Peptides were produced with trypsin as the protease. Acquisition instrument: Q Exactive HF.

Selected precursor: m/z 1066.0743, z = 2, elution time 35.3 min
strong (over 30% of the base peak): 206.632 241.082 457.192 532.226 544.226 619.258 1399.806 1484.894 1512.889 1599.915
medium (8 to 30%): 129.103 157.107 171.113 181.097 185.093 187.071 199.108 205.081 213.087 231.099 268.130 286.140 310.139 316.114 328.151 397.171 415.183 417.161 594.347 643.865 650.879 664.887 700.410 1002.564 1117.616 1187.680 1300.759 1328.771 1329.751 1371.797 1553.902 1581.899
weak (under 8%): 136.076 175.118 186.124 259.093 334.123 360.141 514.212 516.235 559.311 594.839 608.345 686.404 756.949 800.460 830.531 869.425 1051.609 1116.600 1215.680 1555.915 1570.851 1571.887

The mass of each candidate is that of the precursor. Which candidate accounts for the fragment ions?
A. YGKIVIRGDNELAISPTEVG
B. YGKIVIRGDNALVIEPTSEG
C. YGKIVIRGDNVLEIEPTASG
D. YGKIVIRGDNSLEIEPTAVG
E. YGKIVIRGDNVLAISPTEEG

(E)
Ion matches (b and y): 3 for A, 11 for B, 7 for C, 3 for D and 17 for E.

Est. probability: 99%
Assignments: [(136.076, "immonium Y"), (171.113, "int PT-CO"), (181.097, "int PT-H2O"), (185.093, "int SP"), (186.124, "int GK"), (187.071, "y2-H2O"), (199.108, "int PT"), (205.081, "y2"), (213.087, "int TE-H2O"), (231.099, "int TE"), (241.082, "int EE-H2O"), (259.093, "int EE"), (268.130, "int SPT-H2O"), (286.140, "int SPT"), (310.139, "int PTE-H2O"), (316.114, "y3-H2O"), (328.151, "int PTE"), (334.123, "y3"), (360.141, "int TEE"), (415.183, "int SPTE"), (417.161, "y4-H2O"), (457.192, "int PTEE"), (514.212, "y5-H2O"), (532.226, "y5"), (608.345, "b11^2"), (619.258, "y6"), (664.887, "b12^2"), (700.410, "b13^2"), (756.949, "b14^2"), (800.460, "b15^2"), (830.531, "b7"), (1002.564, "b9"), (1116.600, "b10"), (1187.680, "a11"), (1215.680, "b11"), (1328.771, "b12"), (1399.806, "b13"), (1484.894, "a14"), (1512.889, "b14"), (1581.899, "b15-H2O"), (1599.915, "b15")]